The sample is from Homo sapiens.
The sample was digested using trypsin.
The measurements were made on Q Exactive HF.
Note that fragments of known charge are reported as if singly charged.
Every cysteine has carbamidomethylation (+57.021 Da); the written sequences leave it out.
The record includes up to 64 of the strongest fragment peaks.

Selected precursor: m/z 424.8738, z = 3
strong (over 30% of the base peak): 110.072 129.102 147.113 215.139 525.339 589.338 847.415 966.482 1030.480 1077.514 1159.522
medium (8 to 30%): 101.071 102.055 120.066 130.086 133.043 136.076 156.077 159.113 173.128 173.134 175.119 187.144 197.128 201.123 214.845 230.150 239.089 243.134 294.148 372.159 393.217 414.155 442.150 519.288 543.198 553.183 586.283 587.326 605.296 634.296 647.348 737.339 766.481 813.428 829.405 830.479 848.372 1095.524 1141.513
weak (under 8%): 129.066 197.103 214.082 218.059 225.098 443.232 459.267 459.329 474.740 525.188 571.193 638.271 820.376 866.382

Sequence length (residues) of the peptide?
Number of residues: 11.

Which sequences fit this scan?
LEGCSHPVVM[Oxidation]K
Probability: 99%

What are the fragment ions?
imm E: 102.055
imm H: 110.072
y1-H2O: 129.102
y1-NH3: 130.086
imm C(cam): 133.043
y1: 147.113
a2: 215.139
y2-CH4SO: 230.150
b2: 243.134
y2: 294.148
y3: 393.217
int GCSH: 442.150
int PVVM[Oxidation]: 443.232
y5-CH4SO: 525.339
y5: 589.338
y7: 813.428
y9-CH4SO: 966.482
y9: 1030.480
y10-CH4SO: 1095.524
y10-H2O: 1141.513
y10: 1159.522

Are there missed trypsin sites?
None were missed.

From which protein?
RNA polymerase II subunit A C-terminal domain phosphatase (CTDP1, Q9Y5B0), residues 111 to 121.

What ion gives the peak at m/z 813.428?
That peak, m/z 813.428, is y7: the last 7 residues (SHPVVMK), charge 1+.